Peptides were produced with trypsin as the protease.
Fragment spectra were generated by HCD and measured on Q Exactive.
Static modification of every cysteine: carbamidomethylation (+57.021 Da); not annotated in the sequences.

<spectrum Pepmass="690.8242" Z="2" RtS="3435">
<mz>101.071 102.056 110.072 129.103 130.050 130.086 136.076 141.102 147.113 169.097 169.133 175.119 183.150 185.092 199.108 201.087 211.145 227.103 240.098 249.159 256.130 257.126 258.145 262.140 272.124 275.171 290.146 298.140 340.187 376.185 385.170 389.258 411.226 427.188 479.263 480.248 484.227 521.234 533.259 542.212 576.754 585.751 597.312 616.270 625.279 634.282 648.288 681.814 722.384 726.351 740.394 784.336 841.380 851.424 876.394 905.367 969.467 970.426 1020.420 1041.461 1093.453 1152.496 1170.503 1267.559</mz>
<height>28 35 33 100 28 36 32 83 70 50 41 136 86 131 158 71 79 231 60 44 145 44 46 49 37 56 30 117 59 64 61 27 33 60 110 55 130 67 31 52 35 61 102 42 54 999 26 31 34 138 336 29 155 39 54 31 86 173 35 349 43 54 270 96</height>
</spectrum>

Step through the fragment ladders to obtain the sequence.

The precursor ion (m/z 690.8242, charge 2+) has a neutral mass of 1379.634 Da.

With water plus a proton (19.018) as the starting point, the y ladder from the C-terminus reads:
y1 175.119: +156.101 = R
y2 290.146: +115.027 = D
y4 484.227: +194.081 = a gap that may be G + H (this step gives no order)
y5 597.312: +113.085 = L/I
y6 726.351: +129.039 = E
y7 841.380: +115.029 = D
y8 970.426: +129.046 = E
y9 1041.461: +71.035 = A
y10 1170.503: +129.042 = E
y11 1267.559: +97.056 = P
What remains between the final y ion and the whole peptide (MH+)? 113.08 = L/I

The b series goes from the N-terminus, and its starting value is a proton (1.007):
b2 211.145: +210.138 = a gap that may be L/I + P (this step gives no order)
b3 340.187: +129.042 = E
b4 411.226: +71.039 = A
b? 784.336: +373.110 = residues not identified by this step

These steps get as far as LPEAEDEL(194.081 Da)DR, leaving the gaps open. Each L may be isoleucine.

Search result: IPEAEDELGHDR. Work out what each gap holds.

194.081 Da is GH, whose residues add up to 194.080.
Total: 1379.632 Da calculated, 1379.634 Da from the precursor.

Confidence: 99%
Peak assignments:
mz,ion
102.06,imm. E
110.07,imm. H
175.12,y(1)
183.15,a(2)
199.11,int(PE-CO)
201.09,int(EA)
211.15,b(2)
227.10,int(PE)
290.15,y(2)
298.14,int(PEA)
340.19,b(3)
411.23,b(4)
484.23,y(4)
521.23,y(9)^2+
542.21,int(PEAED)
576.75,y(10)-H2O^2+
585.75,y(10)^2+
597.31,y(5)
625.28,y(11)-H2O^2+
634.28,y(11)^2+
681.81,precursor-H2O^2+
726.35,y(6)
784.34,b(7)
841.38,y(7)
970.43,y(8)
1041.46,y(9)
1152.50,y(10)-H2O
1170.50,y(10)
1267.56,y(11)